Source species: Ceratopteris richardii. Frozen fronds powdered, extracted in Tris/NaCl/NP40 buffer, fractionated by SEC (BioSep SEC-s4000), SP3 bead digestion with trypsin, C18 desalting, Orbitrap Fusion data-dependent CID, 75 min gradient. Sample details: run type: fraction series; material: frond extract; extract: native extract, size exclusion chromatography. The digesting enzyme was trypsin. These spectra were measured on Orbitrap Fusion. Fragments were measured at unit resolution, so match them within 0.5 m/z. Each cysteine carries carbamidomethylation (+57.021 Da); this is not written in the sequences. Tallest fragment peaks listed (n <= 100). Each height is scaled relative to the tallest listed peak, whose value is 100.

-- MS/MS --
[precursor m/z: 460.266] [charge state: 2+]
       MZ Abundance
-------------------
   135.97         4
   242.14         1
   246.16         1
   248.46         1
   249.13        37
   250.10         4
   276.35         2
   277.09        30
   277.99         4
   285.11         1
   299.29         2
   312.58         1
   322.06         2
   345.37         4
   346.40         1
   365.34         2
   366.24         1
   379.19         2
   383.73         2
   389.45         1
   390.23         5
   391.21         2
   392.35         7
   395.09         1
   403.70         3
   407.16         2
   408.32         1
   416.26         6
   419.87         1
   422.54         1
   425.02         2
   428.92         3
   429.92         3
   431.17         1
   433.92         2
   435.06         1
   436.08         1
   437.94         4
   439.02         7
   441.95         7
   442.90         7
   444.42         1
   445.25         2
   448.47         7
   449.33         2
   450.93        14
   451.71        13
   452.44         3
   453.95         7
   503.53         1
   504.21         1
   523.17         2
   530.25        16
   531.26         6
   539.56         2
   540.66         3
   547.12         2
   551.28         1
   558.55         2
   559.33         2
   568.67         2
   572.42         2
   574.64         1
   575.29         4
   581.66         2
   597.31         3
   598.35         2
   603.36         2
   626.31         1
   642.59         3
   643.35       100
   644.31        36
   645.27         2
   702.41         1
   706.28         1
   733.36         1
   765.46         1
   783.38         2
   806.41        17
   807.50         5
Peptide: IYLNAPTK - 99%
Mods: none | Monoisotopic mass: 918.5175 Da | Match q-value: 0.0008 | Protein match: glucose-6-phosphate 1-epimerase (KP509_29G016800, A0A8T2R6N2) | Position in protein: 232-239 | Taxon: Ceratopteris richardii | Neutral mass: 918.517 Da
Ions assigned:
416.26	y4
530.25	y5 +N
643.35	y6 +L
806.41	y7 +Y
403.70	y7^2
277.09	b2 +IY
390.23	b3 +L
575.29	b5 +NA
249.13	a2
450.93	parent-H2O^2
135.97	Imm-Y
391.21	b3 13C
531.26	y5 13C
644.31	y6 13C
807.50	y7 13C